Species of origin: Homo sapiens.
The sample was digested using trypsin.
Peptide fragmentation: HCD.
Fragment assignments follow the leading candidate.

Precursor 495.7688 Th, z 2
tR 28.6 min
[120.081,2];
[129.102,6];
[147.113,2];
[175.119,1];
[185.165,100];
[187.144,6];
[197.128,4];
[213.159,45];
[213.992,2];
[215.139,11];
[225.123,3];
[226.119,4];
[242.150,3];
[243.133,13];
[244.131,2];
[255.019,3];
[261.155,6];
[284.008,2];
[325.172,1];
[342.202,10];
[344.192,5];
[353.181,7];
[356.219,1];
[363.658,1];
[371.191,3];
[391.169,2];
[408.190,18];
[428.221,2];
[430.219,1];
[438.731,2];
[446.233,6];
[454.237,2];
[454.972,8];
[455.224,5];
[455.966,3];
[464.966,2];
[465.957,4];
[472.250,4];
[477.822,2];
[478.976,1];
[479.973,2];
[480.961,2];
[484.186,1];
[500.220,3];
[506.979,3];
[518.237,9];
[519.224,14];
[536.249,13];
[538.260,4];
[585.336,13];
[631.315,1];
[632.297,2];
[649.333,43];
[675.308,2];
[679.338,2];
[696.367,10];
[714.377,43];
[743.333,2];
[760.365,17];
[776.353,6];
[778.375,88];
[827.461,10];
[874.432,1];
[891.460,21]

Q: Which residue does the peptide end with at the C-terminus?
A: Lysine (K)

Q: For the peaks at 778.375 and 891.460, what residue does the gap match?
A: Taking the difference yields 113.085, in agreement with leucine or isoleucine (L/I), residue mass 113.084.

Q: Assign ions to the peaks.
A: y1 147.113; y2 261.155; y3 408.190; y4 536.249; y5 649.333; y5(2+) 325.172; y6 778.375; y7 891.460; y7(2+) 446.233; b2 213.159; b3 342.202; y1-H2O 129.102; y2-NH3 244.131; y3-CH4SO 344.192; y4-CH4SO 472.250; y4-H2O 518.237; y4-NH3 519.224; y5-CH4SO 585.336; y6-CH4SO 714.377; y6-H2O 760.365; y7-CH4SO 827.461; y7-NH3 874.432; a2 185.165; int(LE-CO) 215.139; int(LE-H2O) 225.123; int(LQ) 242.150; int(LE) 243.133; int(ELQ-H2O) 353.181; int(LEL) 356.219; int(ELQ) 371.191

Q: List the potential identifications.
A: VLELQM(+15.99)NK - secure